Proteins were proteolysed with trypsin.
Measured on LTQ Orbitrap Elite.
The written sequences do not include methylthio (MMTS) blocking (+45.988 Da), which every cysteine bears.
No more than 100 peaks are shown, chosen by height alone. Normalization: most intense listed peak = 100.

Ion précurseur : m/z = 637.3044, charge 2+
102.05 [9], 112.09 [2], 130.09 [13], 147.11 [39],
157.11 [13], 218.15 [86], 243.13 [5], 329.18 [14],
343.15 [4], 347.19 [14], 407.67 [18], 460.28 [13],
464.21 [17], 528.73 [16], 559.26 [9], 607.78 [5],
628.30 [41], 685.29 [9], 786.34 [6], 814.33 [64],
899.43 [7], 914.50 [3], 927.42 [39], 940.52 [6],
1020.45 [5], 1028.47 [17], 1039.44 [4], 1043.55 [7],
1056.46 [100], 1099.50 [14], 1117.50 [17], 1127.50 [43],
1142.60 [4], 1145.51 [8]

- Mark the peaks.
  y1 at 147.11, y2 at 218.15, y3 at 347.19, y4 at 460.28, y10 at 1020.45, y11 at 1117.50, y11++ at 559.26, b7 at 685.29, b7++ at 343.15, b8 at 814.33, b8++ at 407.67, b9 at 927.42, b9++ at 464.21, b10 at 1056.46, b10++ at 528.73, b11 at 1127.50, y1-NH3 at 130.09, y3-H2O at 329.18, y11-H2O at 1099.50, b10-NH3 at 1039.44, a8 at 786.34, a9 at 899.43, a10 at 1028.47, precursor-H2O++ at 628.30, int(EL) at 243.13, imm. E at 102.05, imm. R-NH3 at 112.09

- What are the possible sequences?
  - RPPGCGAELEAK: confident, 99%

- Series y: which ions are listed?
  y1, y2, y3, y4, y10 and y11.